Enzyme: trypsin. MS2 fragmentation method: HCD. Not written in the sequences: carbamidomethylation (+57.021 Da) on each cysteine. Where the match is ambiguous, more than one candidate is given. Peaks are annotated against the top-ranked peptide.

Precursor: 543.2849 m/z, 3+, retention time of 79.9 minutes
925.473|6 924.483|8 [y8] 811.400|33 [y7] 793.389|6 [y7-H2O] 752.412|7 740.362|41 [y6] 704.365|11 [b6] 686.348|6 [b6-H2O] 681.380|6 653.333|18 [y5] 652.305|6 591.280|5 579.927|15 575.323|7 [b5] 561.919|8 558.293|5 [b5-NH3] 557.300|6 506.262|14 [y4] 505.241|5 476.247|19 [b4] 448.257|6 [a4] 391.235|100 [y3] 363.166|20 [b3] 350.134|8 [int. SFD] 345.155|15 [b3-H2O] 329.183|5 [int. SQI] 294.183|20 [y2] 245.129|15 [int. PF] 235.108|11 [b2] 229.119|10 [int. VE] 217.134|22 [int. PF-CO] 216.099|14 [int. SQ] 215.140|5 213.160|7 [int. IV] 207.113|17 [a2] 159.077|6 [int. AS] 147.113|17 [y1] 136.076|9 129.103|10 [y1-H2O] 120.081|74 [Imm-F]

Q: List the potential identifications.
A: FSQIVELASFDPFK, 99%